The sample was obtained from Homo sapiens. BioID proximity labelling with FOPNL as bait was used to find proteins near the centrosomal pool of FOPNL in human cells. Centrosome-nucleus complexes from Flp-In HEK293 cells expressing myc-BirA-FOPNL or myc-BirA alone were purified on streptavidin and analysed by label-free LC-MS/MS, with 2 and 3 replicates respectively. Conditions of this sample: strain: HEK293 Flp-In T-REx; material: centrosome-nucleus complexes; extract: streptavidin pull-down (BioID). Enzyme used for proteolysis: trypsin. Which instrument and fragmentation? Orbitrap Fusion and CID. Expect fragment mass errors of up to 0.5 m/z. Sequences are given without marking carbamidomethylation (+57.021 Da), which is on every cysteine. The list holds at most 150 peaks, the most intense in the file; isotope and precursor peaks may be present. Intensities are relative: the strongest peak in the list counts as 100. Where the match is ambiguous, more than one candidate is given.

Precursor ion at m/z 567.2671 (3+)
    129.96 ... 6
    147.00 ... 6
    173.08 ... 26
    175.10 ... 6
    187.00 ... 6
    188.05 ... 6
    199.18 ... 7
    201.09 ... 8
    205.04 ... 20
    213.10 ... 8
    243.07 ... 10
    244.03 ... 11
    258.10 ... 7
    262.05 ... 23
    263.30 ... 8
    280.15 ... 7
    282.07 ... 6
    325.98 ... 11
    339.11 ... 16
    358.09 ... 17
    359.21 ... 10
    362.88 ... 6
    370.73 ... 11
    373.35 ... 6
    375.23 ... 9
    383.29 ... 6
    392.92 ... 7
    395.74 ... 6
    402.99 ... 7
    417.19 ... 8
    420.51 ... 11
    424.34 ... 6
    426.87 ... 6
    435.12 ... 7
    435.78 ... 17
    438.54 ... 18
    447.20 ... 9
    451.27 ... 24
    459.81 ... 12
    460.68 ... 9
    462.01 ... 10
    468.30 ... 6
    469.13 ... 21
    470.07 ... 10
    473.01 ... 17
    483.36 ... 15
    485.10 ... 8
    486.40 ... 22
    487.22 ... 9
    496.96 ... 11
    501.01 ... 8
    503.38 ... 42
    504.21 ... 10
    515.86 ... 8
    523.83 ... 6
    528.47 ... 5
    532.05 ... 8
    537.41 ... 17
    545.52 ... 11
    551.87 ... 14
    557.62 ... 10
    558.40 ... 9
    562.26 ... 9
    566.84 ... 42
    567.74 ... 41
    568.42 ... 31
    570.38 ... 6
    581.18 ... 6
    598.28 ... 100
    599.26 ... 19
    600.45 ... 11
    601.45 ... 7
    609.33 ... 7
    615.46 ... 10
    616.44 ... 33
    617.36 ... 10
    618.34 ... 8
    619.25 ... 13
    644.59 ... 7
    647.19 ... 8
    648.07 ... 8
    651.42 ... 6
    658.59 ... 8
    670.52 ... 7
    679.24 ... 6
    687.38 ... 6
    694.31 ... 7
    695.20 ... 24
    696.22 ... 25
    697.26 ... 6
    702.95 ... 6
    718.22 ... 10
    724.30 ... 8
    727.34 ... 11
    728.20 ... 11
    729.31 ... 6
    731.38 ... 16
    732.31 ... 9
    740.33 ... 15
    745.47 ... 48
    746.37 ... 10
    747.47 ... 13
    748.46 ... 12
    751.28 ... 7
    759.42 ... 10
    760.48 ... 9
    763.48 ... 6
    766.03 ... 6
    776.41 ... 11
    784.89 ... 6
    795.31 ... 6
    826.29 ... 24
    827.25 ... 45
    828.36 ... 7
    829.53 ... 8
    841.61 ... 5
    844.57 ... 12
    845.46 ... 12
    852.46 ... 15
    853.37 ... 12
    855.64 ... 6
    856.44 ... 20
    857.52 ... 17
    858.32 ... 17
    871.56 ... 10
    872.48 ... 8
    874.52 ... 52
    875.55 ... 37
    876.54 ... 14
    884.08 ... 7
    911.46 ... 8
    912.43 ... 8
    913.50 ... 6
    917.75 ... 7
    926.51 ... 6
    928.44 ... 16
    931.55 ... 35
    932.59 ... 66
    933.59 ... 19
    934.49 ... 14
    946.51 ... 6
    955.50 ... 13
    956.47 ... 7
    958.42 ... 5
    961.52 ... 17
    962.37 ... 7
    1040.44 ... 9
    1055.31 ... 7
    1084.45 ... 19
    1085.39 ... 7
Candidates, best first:
* DPQQEPMEEIENLK (very strong, 99%)
Formula: C71H114N18O28S | Calculated monoisotopic mass: 1698.7771 Da | Bonds covered: 5 of 13 | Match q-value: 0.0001 | Protein match: Pericentriolar material 1 protein (PCM1, Q15154) | Protein's organism: Homo sapiens | Observed mass: 1698.779 Da | Order not shown by the fragments: D1-P2, Q3-E5, P6-M7, I10-K14
Marked peaks: 213.10 (b2); 451.27 (b4-H2O); 503.38 (y4 or y8^2); 551.87 (y9^2); 598.28 (b5); 616.44 (y5); 617.36 (y5 M+1); 745.47 (y6); 746.37 (y6 M+1); 826.29 (b7); 874.52 (y7); 875.55 (y7 M+1); 955.50 (b8); 956.47 (b8 M+1); 1084.45 (b9); 1085.39 (b9 M+1)